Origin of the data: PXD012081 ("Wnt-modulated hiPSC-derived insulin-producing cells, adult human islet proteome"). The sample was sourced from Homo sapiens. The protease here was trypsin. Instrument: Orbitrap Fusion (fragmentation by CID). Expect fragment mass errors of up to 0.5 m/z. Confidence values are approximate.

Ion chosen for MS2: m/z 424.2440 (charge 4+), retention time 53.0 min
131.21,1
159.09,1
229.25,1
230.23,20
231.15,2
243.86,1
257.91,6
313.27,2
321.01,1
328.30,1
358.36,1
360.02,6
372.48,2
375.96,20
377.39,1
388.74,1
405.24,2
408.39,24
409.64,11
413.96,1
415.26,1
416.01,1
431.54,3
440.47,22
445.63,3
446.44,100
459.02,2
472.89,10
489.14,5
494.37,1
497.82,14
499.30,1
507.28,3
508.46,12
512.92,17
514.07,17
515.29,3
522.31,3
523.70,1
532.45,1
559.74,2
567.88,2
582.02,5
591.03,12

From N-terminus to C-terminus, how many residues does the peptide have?
It contains 9 residues.

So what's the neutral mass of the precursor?
1692.947 Da, i.e. (m/z − 1.00728) × 4.

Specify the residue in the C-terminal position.
Lysine (K)

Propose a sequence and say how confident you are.
(+229.16)-QRWDEAFRK(+229.16) (confidence 99%)

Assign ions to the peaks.
y4^2	375.96
b4^2	408.39
y5^2 or b8^3	440.47
y8^3	446.44
b5^2	472.89
y6^2	497.82
b6^2	508.46
y7^2	591.03

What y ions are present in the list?
y4, y6, y7 and y8.

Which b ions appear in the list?
b4, b5 and b6.